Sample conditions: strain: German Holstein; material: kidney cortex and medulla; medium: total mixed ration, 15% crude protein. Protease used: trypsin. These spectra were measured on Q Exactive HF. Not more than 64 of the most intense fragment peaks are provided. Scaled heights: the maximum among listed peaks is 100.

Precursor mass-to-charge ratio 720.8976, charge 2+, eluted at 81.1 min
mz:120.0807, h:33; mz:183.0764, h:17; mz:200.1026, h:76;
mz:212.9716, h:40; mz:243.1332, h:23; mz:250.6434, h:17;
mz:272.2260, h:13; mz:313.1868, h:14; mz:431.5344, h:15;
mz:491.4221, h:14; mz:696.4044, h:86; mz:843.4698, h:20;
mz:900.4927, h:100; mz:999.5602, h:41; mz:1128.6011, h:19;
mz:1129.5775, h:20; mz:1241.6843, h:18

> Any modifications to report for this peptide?
Modifications to report: none.

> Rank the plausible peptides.
AQLEVGFPPVVER, probability 99%

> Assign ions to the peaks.
120.0807 = immonium F; 183.0764 = b2-NH3; 200.1026 = b2; 243.1332 = int LE; 313.1868 = b3; 696.4044 = y6; 843.4698 = y7; 900.4927 = y8; 999.5602 = y9; 1128.6011 = y10; 1241.6843 = y11